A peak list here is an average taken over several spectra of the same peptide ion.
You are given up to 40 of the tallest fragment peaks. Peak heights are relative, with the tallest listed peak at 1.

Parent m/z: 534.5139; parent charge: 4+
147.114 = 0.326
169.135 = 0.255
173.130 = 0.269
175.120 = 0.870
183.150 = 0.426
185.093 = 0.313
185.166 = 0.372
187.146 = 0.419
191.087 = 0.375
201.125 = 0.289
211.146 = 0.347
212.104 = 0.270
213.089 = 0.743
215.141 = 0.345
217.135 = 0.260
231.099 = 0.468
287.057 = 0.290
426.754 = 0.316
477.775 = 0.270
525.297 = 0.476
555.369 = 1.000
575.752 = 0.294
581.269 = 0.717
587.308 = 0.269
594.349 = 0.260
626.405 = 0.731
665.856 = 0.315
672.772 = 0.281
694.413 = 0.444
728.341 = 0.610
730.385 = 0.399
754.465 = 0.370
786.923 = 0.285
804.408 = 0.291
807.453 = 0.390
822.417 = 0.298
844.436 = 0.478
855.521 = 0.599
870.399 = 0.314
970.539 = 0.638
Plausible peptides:
1) M(ox)AGTADIEIRVPHFGYADR, 90%
Modified residues: oxidation on M1 | Matched intensity: 28% | Protein: Phosphoheptose isomerase (gmhA, P63224) | Residues: 152-170 | Stretches of unproven order: M1-A5, I9-V11, P12-H13, G15-D18
Matched peaks:
- y1, 175.120
- a2, 191.087
- b3-CH4SO, 212.104
- y5, 581.269
- b11^2, 587.308
- y11^2, 665.856
- y6, 728.341
- y12^2, 730.385
- y13^2, 786.923
- y14^2, 844.436

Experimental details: Sample origin: Escherichia coli. The peptide ions were fragmented by HCD.